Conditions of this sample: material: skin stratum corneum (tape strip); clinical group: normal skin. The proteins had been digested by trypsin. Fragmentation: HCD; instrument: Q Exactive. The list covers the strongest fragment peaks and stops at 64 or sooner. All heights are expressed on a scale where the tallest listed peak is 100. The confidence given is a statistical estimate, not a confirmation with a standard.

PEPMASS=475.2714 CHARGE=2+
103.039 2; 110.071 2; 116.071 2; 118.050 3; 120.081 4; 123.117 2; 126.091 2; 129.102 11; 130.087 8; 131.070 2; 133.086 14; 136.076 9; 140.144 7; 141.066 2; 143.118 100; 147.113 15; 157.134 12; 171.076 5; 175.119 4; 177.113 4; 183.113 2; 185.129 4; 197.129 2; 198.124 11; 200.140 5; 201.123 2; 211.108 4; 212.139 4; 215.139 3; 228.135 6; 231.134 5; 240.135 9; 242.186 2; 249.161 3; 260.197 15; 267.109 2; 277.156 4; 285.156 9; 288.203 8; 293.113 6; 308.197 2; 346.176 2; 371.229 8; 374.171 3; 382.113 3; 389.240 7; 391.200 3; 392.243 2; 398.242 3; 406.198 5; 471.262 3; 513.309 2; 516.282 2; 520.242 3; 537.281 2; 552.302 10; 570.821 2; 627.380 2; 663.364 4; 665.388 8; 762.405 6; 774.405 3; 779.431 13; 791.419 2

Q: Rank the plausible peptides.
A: [Carbamidomethyl]-LNLYELK 90%

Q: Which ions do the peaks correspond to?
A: {"147.113": "y1", "260.197": "y2", "389.240": "y3", "552.302": "y4", "665.388": "y5", "779.431": "y6", "285.156": "b2", "398.242": "b3", "129.102": "y1-H2O", "130.087": "y1-NH3", "242.186": "y2-H2O", "371.229": "y3-H2O", "762.405": "y6-NH3", "143.118": "a1", "200.140": "int. NL-CO", "228.135": "int. NL", "249.161": "int. LY-CO", "277.156": "int. LY", "293.113": "int. YE", "391.200": "int. NLY", "406.198": "int. LYE", "520.242": "int. NLYE", "136.076": "Y immonium"}

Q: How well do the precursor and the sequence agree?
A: The mass error is +0.2 ppm, as the calculated m/z is 475.2713.

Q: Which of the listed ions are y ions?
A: y1, y2, y3, y4, y5 and y6.